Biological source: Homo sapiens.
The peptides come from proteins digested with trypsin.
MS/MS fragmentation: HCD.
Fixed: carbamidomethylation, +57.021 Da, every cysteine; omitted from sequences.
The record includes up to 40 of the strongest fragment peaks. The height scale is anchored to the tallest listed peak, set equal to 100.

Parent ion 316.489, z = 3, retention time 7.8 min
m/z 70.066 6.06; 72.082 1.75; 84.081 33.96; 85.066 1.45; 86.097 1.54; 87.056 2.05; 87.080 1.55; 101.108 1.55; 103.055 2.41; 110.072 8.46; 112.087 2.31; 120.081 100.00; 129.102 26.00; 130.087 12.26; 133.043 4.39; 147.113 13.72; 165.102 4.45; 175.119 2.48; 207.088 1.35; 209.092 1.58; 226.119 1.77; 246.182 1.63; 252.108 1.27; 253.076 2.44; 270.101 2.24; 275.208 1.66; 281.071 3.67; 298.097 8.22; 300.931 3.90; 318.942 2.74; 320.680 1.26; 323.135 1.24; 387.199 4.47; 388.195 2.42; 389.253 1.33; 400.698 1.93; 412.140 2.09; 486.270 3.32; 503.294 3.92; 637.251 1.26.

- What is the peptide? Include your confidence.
  FCHNNKK
P(correct): 99%

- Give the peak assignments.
  imm. K-NH3: 84.081
imm. N: 87.056
imm. K: 101.108
imm. H: 110.072
imm. F: 120.081
y1-H2O: 129.102
y1-NH3: 130.087
imm. C(cam): 133.043
y1: 147.113
int(HN): 252.108
int(CH-CO): 270.101
y2: 275.208
int(CH): 298.097
y5(2+): 320.680
y3: 389.253
y6(2+): 400.698
int(CHN): 412.140
y4-NH3: 486.270
y4: 503.294

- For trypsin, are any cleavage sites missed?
  1, namely after K6.